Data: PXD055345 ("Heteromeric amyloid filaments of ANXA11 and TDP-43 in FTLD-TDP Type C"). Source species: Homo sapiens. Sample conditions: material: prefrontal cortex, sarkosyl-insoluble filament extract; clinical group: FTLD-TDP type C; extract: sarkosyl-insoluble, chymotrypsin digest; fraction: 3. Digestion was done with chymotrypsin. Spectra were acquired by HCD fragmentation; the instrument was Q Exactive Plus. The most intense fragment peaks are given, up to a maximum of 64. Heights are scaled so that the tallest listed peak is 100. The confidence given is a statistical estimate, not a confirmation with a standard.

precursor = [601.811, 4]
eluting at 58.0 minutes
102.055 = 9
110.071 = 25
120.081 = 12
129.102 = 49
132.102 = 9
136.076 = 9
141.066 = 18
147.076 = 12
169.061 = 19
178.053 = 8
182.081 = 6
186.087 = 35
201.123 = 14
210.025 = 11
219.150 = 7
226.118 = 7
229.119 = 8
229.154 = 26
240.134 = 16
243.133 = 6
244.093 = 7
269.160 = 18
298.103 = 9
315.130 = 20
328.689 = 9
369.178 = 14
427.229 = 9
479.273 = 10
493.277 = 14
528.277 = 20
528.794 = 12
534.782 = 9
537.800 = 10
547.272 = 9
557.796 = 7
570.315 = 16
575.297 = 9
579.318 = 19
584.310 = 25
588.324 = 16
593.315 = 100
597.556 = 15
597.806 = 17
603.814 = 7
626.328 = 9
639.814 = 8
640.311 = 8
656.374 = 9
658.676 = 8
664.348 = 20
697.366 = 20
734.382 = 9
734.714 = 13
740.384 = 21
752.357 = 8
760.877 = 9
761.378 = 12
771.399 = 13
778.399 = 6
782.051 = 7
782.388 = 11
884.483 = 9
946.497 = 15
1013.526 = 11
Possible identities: {"ANEVNSHREQIIELDKTGTHL": 0.99}
Cleavages seen: 13 of 20; Source protein: Dystonin (DST, Q03001); Protein positions: 6642-6662; Taxon: Homo sapiens; Neutral mass: 2403.215 Da; Order taken from the database: N5-I11, G18-T19
Fragment ions: imm(E) (102.055), imm(H) (110.071), y_1 (132.102), b_2-NH3 (169.061), b_2 (186.087), y_2 (269.160), b_3-NH3 (298.103), b_3 (315.130), y_6++ (328.689), y_4 (427.229), y_5 (528.277), prec-NH3++++ (597.556), prec-NH3++++ isotope (597.806), b_11++ (639.814), b_11++ isotope (640.311), y_6 (656.374), y_17+++ (664.348), y_18+++ (697.366), y_19+++ (740.384), b_13-NH3++ (752.357), b_13++ (760.877), b_13++ isotope (761.378), y_7 (771.399), y_20+++ (778.399), y_8 (884.483), y_9 (1013.526)